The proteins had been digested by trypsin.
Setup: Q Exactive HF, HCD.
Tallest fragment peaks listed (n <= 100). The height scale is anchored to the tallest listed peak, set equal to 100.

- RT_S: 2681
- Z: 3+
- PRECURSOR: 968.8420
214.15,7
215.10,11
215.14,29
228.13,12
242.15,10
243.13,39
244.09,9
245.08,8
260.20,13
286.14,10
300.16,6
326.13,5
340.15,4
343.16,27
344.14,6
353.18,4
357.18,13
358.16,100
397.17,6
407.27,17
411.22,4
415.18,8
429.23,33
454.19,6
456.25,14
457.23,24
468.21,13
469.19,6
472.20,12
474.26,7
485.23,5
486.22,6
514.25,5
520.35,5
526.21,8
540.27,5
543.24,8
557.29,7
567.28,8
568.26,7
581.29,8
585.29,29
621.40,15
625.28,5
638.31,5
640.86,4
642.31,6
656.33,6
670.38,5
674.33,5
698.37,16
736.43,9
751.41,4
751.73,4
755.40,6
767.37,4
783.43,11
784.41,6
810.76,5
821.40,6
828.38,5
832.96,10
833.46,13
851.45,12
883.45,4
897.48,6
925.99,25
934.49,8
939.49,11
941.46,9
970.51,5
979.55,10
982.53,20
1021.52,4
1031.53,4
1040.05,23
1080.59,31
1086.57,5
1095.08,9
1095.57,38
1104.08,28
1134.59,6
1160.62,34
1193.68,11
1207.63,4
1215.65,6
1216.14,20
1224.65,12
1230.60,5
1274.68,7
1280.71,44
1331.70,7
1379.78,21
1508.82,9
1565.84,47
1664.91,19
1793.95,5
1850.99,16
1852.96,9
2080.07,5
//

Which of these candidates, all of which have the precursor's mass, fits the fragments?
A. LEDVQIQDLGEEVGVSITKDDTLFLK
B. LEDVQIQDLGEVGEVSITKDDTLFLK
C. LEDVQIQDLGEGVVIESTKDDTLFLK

Candidate B: LEDVQIQDLGEVGEVSITKDDTLFLK.

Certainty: 0.99
Peak annotations: 260.20 [y2]; 407.27 [y3]; 520.35 [y4]; 621.40 [y5]; 736.43 [y6]; 851.45 [y7]; 979.55 [y8]; 1080.59 [y9]; 1193.68 [y10]; 1280.71 [y11]; 640.86 [y11(2+)]; 1379.78 [y12]; 1508.82 [y13]; 1565.84 [y14]; 783.43 [y14(2+)]; 1664.91 [y15]; 832.96 [y15(2+)]; 1793.95 [y16]; 897.48 [y16(2+)]; 1850.99 [y17]; 925.99 [y17(2+)]; 982.53 [y18(2+)]; 1040.05 [y19(2+)]; 1104.08 [y20(2+)]; 1160.62 [y21(2+)]; 1224.65 [y22(2+)]; 1331.70 [y24(2+)]; 243.13 [b2]; 358.16 [b3]; 457.23 [b4]; 585.29 [b5]; 698.37 [b6]; 941.46 [b8]; 1031.53 [y19-NH3(2+)]; 1095.08 [y20-H2O(2+)]; 1095.57 [y20-NH3(2+)]; 1215.65 [y22-H2O(2+)]; 1216.14 [y22-NH3(2+)]; 340.15 [b3-H2O]; 567.28 [b5-H2O]; 568.26 [b5-NH3]; 215.14 [a2]; 429.23 [a4]; 557.29 [a5]; 214.15 [internal-QI-CO]; 215.10 [internal-DV]; 228.13 [internal-VQ]; 242.15 [internal-QI]; 244.09 [internal-QD]; 245.08 [internal-ED]; 286.14 [internal-DLG]; 300.16 [internal-LGE]; 326.13 [internal-EDV-H2O]; 343.16 [internal-DVQ]; 344.14 [internal-EDV]; 357.18 [internal-IQD]; 415.18 [internal-DLGE]; 456.25 [internal-DVQI]; 472.20 [internal-EDVQ]; 485.23 [internal-QIQD]; 833.46 [y15(2+) M+1]